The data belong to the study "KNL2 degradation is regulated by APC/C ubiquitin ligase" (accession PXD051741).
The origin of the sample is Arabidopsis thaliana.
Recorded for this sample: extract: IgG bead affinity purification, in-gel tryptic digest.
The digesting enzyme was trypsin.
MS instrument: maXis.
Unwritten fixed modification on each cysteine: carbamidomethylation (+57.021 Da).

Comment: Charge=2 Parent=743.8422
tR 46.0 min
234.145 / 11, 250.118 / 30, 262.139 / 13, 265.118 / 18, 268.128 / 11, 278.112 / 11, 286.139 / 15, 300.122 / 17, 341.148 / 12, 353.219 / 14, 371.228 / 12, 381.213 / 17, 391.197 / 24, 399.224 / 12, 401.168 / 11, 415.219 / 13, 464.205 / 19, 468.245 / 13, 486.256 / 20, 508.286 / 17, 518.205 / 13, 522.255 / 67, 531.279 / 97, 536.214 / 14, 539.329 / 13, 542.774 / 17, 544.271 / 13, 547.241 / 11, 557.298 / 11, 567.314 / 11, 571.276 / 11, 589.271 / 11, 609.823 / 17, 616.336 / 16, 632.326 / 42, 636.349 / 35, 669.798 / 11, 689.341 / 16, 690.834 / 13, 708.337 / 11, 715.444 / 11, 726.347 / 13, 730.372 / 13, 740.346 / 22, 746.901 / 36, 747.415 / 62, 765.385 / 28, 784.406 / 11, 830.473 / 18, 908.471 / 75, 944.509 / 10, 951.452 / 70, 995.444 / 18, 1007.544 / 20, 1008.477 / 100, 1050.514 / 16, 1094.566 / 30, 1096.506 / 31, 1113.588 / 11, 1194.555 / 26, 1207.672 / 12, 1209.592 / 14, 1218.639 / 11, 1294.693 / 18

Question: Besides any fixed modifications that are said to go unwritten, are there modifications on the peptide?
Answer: None to report.

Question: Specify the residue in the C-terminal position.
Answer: The residue is lysine (K).

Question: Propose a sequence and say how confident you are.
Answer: NYLTSEAWPYDK
ID confidence: 90%

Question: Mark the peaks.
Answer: y(4) = 522.26, y(9) = 1096.51, a(2) = 250.12, b(3) = 391.20, y(8) = 995.44, y(10) = 1209.59, y(2) = 262.14, b(2) = 278.11, y(5) = 708.34
Probably mixed in: EYWGGEEGASVFR, charge 2, m/z 743.84; its peaks: y(4) = 508.29, b(4) = 536.21, y(6) = 636.35, y(7) = 765.39, y(9) = 951.45, y(10) = 1008.48, y(11) = 1194.56